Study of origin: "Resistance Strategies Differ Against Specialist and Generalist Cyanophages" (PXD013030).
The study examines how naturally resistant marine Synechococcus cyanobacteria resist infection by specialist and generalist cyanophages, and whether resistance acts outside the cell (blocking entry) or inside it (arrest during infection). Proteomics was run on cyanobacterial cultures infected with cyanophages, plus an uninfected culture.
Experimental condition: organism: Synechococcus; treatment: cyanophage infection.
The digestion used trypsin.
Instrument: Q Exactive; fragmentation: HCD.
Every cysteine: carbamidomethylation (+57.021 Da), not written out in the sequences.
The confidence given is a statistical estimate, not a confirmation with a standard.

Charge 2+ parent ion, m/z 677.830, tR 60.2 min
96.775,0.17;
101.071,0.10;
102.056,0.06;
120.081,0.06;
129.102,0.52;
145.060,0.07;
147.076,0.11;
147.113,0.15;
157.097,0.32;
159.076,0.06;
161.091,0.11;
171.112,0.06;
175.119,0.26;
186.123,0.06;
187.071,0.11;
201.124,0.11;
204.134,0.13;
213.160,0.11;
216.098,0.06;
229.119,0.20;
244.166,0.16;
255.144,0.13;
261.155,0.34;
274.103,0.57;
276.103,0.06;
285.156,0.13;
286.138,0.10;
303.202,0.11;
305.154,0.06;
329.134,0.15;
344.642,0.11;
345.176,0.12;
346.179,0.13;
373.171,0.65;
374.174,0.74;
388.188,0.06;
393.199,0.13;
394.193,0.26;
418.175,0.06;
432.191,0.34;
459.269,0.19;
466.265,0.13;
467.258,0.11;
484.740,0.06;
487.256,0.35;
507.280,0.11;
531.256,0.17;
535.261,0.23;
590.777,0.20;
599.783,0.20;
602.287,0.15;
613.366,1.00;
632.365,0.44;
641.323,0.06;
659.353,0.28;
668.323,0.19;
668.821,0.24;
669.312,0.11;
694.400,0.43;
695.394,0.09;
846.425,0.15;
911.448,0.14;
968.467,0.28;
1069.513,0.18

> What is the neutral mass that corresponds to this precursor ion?
The neutral mass is 1353.645 Da, from (m/z − 1.00728) × 2.

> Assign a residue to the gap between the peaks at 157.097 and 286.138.
For a gap of 129.041, the match is glutamate (E), with residue mass 129.043.

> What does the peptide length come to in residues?
Peptide length = 13 residues.

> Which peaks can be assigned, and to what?
102.056 imm(E), 129.102 a2, 157.097 b2, 175.119 y1, 216.098 internal-TGG, 286.138 b3, 484.740 y9^2+, 535.261 y10^2+, 590.777 b12^2+, 599.783 y11^2+, 668.821 parent-18^2+, 669.312 parent-17^2+, 694.400 y6, 911.448 y8, 968.467 y9, 1069.513 y10

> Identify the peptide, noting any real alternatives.
GVETGGCPHTAIR (confidence 99%)

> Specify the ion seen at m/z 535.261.
Ion: y10^2+. m/z: 535.261. Corresponds to the last 10 residues (TGGCPHTAIR), charge 2+.